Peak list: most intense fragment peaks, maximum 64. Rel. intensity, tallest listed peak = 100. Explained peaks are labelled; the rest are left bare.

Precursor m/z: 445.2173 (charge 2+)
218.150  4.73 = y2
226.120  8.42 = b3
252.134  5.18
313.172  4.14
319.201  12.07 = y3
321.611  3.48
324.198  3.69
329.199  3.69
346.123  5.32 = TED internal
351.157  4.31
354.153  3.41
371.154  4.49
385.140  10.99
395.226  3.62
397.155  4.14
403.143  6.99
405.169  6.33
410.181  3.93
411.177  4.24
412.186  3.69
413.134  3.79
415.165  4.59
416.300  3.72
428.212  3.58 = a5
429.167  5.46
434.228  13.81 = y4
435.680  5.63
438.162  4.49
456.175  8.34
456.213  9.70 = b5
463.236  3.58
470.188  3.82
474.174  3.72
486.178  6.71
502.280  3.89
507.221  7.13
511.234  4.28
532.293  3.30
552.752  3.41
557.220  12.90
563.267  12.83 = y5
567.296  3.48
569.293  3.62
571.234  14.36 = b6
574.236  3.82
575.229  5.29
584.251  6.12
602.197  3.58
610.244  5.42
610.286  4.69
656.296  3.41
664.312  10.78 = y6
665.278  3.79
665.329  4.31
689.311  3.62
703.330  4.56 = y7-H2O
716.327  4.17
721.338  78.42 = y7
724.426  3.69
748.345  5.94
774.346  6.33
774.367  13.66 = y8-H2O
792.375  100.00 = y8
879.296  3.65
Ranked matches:
  PAGTEDTAK 99%
Modifications: none
Calculated monoisotopic mass: 888.4189 Da
Precursor mass error: +1.3 ppm
Neutral mass: 888.420 Da

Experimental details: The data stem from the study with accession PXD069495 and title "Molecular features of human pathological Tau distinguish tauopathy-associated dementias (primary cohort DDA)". The sample analysed here came from Homo sapiens. Conditions of this sample: material: cerebral cortex; clinical group: Alzheimer disease; extract: sarkosyl-insoluble fraction. Cleavage enzyme: trypsin. Instrument = timsTOF Pro.